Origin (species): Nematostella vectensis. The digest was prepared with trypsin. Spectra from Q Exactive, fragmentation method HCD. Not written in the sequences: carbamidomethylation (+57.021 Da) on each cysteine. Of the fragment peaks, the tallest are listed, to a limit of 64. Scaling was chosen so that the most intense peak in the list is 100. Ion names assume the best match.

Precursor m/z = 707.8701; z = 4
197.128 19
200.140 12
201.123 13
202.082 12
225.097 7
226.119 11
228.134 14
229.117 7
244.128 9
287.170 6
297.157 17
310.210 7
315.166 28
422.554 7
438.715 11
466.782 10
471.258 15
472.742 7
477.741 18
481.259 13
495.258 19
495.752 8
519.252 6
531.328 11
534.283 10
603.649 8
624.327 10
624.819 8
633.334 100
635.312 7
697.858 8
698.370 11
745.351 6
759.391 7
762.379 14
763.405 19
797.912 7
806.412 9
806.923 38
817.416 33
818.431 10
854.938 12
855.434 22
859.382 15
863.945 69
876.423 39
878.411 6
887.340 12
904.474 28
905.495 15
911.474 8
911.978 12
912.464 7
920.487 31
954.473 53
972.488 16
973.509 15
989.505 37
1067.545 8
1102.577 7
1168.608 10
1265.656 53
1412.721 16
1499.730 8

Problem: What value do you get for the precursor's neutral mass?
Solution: M = (m/z − 1.00728) × 4 = 2827.451 Da.

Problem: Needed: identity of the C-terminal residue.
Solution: Residue: arginine (R).

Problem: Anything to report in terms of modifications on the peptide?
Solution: None to report.

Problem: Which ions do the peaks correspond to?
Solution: 531.33 -> y4, 817.42 -> y7 +GND, 954.47 -> y8 +H, 477.74 -> y8++, 1067.55 -> y9 +I, 534.28 -> y9++, 1168.61 -> y10 +T, 1265.66 -> y11 +P, 633.33 -> y11++, 422.55 -> y11+++, 1412.72 -> y12 +F, 763.41 -> y13++ +I, 806.92 -> y14++ +S, 863.95 -> y15++ +N, 920.49 -> y16++ +I, 244.13 -> b2 +DK, 471.26 -> b4 +NL, 762.38 -> b6 +YQ, 876.42 -> b7 +N, 438.72 -> b7++, 989.51 -> b8 +I, 495.26 -> b8++, 1102.58 -> b9 +I, 315.17 -> y5-NH3++, 624.33 -> y11-H2O++, 624.82 -> y11-NH3++, 697.86 -> y12-H2O++, 797.91 -> y14-H2O++, 854.94 -> y15-H2O++, 855.43 -> y15-NH3++, 911.47 -> y16-H2O++, 911.98 -> y16-NH3++, 226.12 -> b2-H2O, 745.35 -> b6-NH3, 859.38 -> b7-NH3, 972.49 -> b8-NH3, 200.14 -> int. NL-CO, 201.12 -> int. SI, 202.08 -> int. NS, 228.13 -> int. NL, 229.12 -> int. EV, 519.25 -> int. NLYQ

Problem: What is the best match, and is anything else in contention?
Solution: DKNLYQNIINSIFPTIHGNDEVKR (99%)

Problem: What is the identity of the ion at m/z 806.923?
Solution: The peak at m/z 806.923 is the ion y14++, which here means the last 14 residues (SIFPTIHGNDEVKR), charge 2+.